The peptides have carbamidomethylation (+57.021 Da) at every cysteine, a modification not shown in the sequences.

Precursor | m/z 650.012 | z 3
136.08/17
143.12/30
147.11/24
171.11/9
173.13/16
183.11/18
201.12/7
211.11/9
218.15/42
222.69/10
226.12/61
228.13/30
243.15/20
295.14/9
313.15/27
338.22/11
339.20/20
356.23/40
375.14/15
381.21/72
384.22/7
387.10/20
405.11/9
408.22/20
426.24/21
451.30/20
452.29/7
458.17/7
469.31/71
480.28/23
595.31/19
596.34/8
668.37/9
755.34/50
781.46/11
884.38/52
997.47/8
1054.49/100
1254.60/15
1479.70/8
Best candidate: LNKIPQSLGLECDVYAK
Probability correct: 99%
Also possible: none in contention
PTMs: only the fixed ones
Elemental formula: C86H142N22O27S
Monoisotopic mass: 1947.0135 Da
Cleavages seen: 14 of 16
Source protein: Cystathionine beta-synthase (BJF96_g3235, A0A444RSI8)
Assignments:
- Imm-Y, 136.08
- int(LG-CO), 143.12
- y1, 147.11
- int(LG), 171.11
- y2-NH3, 201.12
- b2-NH3, 211.11
- y2, 218.15
- int(PQ), 226.12
- b2, 228.13
- int(NK), 243.15
- int(PQS-H2O), 295.14
- int(PQS), 313.15
- b3-H2O, 338.22
- b3-NH3, 339.20
- b3, 356.23
- int(CDV), 375.14
- y3, 381.21
- int(ECD-H2O), 387.10
- int(ECD), 405.11
- int(IPQS), 426.24
- b4-H2O, 451.30
- b4-NH3, 452.29
- b4, 469.31
- y4, 480.28
- y5, 595.31
- b12-H2O++, 668.37
- y6, 755.34
- b7, 781.46
- y7, 884.38
- y8, 997.47
- y9, 1054.49
- y11, 1254.60
- y13, 1479.70

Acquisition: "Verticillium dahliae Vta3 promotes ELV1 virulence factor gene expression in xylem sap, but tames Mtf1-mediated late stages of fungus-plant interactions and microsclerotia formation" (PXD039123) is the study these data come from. The sample was taken from Verticillium dahliae JR2. The sample: strain: JR2; material: mycelium; medium: potato dextrose medium; time: 5 days growth; extract: GFP-Trap pull-down eluate. Digestion of the proteins employed trypsin. Data were collected on Q Exactive HF. Note that fragments of known charge are reported as if singly charged.